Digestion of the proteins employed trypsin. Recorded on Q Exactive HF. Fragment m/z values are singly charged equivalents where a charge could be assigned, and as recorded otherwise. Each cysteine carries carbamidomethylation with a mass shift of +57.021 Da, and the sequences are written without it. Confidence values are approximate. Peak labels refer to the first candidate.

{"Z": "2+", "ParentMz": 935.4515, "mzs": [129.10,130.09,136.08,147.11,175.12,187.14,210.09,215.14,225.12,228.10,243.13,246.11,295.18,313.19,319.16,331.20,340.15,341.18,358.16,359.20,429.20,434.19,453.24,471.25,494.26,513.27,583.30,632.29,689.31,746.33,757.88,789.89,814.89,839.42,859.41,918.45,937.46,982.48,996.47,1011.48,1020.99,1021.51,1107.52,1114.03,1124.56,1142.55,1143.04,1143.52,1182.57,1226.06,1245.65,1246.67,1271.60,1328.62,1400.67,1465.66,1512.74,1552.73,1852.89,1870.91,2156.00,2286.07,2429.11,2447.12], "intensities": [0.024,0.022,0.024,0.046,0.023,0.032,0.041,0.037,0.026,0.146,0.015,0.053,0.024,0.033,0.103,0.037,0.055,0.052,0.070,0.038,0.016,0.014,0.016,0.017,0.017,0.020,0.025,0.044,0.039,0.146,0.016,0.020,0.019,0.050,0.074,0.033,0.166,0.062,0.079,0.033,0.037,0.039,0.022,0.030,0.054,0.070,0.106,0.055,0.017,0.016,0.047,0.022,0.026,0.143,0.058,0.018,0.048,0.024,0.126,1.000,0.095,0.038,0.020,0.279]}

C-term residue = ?
K = lysine.

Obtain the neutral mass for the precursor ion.
1868.888 Da, from (m/z − 1.00728) × 2.

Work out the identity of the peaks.
y1 +K	147.11
y3 +GD	319.16
y4 +D	434.19
y6 +PT	632.29
y7 +G	689.31
y8 +G	746.33
y9 +L	859.41
y10 +H	996.47
y12 +FQ	1271.60
y13 +G	1328.62
y15 +LA	1512.74
b2 +EL	243.13
b3 +D	358.16
b4 +L	471.25
b9	1011.48
b10 +L	1124.56
y1-H2O	129.10
y1-NH3	130.09
y11-NH3	1107.52
b2-H2O	225.12
b3-H2O	340.15
b4-H2O	453.24
a2	215.14

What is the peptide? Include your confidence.
#1 ELDLAGFQHLGGPTDGDK (firm, 99%)

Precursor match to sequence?
m/z (calc) = 935.4525; error = -1.1 ppm.

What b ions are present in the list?
b2, b3, b4, b9 and b10.